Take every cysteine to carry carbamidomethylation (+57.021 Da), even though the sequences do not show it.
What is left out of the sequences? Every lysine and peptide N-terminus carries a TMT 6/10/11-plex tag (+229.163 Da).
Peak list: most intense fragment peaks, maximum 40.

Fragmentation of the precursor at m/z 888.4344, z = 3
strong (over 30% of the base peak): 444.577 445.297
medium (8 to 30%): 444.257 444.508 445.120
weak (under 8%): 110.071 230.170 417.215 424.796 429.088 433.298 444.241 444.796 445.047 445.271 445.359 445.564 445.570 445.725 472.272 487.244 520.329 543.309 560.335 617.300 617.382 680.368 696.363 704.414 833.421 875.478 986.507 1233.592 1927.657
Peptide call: GGQAHH(ox)GTQNPSQDQGNSPSGK (speculative, 20%); else GGQAH(ox)HGTQNPSQDQGNSPSGK (speculative, 20%); else none of these (tentative, 60%)
Ion assignments under the best match: {"617.38": "y4", "230.17": "tag ion", "704.41": "y5", "543.31": "b4", "110.07": "Imm-H", "520.33": "y3", "472.27": "b3", "433.30": "y2", "487.24": "b8-H2O²⁺", "875.48": "y7", "1233.59": "b10", "680.37": "b5", "445.73": "b7²⁺", "833.42": "b6", "617.30": "b10²⁺", "986.51": "y8-NH3", "417.22": "b6²⁺"}

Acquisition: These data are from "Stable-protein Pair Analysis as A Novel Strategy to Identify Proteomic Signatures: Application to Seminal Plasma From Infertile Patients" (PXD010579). Species of origin: Homo sapiens. Experimental condition: material: seminal plasma. Protease used: trypsin. How were the spectra acquired? On LTQ Orbitrap Velos, using HCD.